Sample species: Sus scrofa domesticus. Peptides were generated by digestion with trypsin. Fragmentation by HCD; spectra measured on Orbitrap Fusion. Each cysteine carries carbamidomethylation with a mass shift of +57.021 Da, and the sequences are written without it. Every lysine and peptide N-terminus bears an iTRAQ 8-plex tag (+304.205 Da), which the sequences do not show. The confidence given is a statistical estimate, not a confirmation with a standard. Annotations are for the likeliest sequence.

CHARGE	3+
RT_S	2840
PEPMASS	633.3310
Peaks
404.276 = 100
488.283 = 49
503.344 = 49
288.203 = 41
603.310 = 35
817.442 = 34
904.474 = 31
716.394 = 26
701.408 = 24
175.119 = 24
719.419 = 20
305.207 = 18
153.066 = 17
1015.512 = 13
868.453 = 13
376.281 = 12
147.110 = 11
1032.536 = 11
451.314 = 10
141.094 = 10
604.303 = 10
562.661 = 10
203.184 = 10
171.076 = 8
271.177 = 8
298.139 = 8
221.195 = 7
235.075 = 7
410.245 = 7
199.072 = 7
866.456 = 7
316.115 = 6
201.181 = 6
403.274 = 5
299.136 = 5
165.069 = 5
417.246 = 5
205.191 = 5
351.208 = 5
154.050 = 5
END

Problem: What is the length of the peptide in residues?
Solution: Number of residues: 14.

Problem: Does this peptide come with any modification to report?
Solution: Yes. To be listed: oxidation on M5.

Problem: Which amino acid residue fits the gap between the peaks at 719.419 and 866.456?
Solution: Delta = 147.037; match: methionine (M) with oxidation (residue mass 147.035).

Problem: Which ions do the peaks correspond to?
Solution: 175.119: y1, 288.203: y2, 417.246: y3, 488.283: y4, 603.310: y5, 716.394: y6, 817.442: y7, 904.474: y8, 1032.536: y9, 503.344: b2, 719.419: b4, 866.456: b5, 271.177: y2-NH3, 1015.512: y9-NH3, 701.408: b4-H2O, 235.075: internal-SM(ox), 316.115: internal-DAE

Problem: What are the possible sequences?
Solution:
- VVESM(ox)QSTLDAEIR: 0.99

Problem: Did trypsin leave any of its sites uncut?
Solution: None present.

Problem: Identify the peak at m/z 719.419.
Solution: The peak at m/z 719.419 is assigned to b4, which represents the first 4 residues (VVES), charge 1+.

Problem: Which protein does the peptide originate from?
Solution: Myosin-4 (MYH4, Q9TV62), residues 1595 to 1608 (shared; other genes: 4).